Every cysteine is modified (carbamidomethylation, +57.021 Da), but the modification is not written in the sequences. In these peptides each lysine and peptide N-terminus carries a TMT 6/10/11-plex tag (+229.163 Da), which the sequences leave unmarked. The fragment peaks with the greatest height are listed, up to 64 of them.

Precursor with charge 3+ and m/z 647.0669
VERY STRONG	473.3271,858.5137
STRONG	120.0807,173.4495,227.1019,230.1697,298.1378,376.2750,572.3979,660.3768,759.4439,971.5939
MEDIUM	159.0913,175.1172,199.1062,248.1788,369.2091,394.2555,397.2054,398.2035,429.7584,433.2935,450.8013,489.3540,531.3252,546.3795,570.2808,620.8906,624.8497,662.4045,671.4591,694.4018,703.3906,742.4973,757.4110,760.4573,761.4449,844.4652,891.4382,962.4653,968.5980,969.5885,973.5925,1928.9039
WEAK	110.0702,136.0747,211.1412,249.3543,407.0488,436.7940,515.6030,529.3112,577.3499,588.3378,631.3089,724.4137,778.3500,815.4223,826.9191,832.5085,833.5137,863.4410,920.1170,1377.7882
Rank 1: STLEVVLPEAVVPK [0.99]
PTMs: only the fixed ones | Molecular formula: C84[13C]8H157N17[15N]2O25 | Monoisotopic mass: 1938.1807 Da | Mass error: -0.9 ppm | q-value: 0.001 | Neutral mass: 1938.179 Da | Order taken from the database: S1-L3, P8-E9
Fragment ions: [(199.11, "PE-CO internal"), (227.10, "PE internal"), (230.17, "cleaved tag"), (298.14, "PEA internal"), (376.28, "y1"), (397.21, "PEAV internal"), (473.33, "y2"), (531.33, "b3"), (572.40, "y3"), (660.38, "b4"), (671.46, "y4"), (742.50, "y5"), (759.44, "b5"), (858.51, "b6"), (968.60, "y7"), (971.59, "b7")]

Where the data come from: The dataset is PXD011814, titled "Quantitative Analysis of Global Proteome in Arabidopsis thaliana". Species of origin: Arabidopsis thaliana. Experimental condition: material: seedling. Proteolysis was carried out with trypsin. Instrument = Q Exactive; fragmentation = HCD.